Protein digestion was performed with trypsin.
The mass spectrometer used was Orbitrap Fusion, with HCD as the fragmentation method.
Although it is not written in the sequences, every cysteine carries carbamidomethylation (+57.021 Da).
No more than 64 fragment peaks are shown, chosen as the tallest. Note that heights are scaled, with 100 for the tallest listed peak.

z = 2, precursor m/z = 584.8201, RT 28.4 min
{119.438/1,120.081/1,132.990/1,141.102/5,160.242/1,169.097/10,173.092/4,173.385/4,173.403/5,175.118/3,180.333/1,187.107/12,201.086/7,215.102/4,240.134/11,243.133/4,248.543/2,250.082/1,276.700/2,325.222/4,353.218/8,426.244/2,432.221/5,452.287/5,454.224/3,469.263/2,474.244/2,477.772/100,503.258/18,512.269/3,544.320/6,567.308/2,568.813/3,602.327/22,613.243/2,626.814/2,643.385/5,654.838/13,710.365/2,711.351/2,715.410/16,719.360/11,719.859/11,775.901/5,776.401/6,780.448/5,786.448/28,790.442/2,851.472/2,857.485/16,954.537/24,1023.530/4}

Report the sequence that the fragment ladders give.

In neutral form, the 2+ precursor at m/z 584.8201 has a mass of 1167.626 Da.

y series, C-terminal residue first, counted from water plus a proton (19.018):
y1 175.118: +156.100 = R
y3 432.221: +257.103 = a gap (could be A + W, or C(+57.02) + P, or E + Q, in either order)
y4 503.258: +71.037 = A
y5 602.327: +99.069 = V
y6 715.410: +113.083 = L/I
y7 786.448: +71.038 = A
y8 857.485: +71.037 = A
y9 954.537: +97.052 = P
Spacing between the final y ion and MH+: 214.10 = a gap (could be D + V, in either order)

b series, N-terminal end first, starting from the mass of a proton (1.007):
b2 215.102: +214.095 = a gap (could be D + V, in either order)
b 454.224: +239.122 = an open gap
b 567.308: +113.084 = L/I

These singly charged ions give only part of the sequence: <gap 214.095>PAALVA<gap 257.103>R. Each L may be isoleucine.

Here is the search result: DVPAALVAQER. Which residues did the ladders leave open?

214.095 = DV (calculated 214.095)
257.103 = QE (calculated 257.101)
Its calculated mass is 1167.625 Da, and the precursor gives 1167.626.

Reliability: 0.99
Ions assigned: 175.118: y1 +R | 432.221: y3 +QE | 503.258: y4 +A | 602.327: y5 +V | 715.410: y6 +L | 786.448: y7 +A | 857.485: y8 +A | 954.537: y9 +P | 477.772: y9^2 | 215.102: b2 +DV | 454.224: b5 +PAA | 567.308: b6 +L | 469.263: y9-NH3^2 | 187.107: a2 | 141.102: internal PA-CO | 169.097: internal PA | 240.134: internal PAA | 353.218: internal PAAL | 452.287: internal PAALV